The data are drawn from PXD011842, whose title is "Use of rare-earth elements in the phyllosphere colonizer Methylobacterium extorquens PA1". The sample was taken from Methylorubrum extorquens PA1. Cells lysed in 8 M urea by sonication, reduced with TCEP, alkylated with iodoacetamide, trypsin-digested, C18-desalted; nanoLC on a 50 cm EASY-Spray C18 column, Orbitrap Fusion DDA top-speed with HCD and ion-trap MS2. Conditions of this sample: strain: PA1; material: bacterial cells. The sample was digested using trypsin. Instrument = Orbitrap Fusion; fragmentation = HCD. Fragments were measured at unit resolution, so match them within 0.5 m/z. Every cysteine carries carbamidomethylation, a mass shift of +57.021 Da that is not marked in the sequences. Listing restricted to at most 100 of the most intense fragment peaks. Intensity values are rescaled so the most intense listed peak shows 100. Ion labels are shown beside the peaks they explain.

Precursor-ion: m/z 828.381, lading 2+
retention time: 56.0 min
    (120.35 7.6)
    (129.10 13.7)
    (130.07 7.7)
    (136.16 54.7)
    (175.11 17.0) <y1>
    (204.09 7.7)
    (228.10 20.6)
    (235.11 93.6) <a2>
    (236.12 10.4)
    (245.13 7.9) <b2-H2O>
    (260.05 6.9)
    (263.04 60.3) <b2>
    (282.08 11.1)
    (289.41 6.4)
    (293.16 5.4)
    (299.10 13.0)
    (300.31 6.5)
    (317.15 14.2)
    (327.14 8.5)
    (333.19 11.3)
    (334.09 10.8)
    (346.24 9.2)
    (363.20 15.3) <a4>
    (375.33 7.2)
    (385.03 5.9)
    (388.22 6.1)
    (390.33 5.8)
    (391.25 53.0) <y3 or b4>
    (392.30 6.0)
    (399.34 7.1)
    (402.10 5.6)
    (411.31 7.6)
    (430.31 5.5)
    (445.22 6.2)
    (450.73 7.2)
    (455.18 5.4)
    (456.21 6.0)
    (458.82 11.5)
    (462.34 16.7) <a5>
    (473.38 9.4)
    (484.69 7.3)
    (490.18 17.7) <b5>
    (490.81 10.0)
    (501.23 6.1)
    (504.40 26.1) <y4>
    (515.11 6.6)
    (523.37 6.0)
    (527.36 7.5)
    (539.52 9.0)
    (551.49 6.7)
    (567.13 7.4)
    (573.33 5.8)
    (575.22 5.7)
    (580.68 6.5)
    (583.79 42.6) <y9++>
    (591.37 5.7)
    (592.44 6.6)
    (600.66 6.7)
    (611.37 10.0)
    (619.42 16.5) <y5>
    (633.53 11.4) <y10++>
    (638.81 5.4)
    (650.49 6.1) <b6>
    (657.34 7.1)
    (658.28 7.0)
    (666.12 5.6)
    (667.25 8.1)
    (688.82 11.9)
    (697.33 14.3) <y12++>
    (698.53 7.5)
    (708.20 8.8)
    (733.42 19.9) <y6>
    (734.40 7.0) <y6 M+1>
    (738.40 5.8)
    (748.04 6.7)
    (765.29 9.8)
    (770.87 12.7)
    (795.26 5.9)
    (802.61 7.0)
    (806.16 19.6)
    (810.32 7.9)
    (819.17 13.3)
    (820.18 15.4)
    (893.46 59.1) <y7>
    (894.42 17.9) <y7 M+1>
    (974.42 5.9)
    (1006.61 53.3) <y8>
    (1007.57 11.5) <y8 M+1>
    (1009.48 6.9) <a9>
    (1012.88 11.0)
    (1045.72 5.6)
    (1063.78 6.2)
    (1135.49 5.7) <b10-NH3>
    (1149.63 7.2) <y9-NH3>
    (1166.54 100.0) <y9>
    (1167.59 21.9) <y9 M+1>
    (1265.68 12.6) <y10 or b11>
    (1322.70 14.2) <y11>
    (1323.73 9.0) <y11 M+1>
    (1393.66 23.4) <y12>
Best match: YVAGVCICNDLSER [near certain, 99%]
Modifications: only the fixed ones | Elemental formula: C68H110N20O24S2 | Cleavages seen: 10 of 13 | Order not fixed by the main ion series: Y1-V2, L11-E13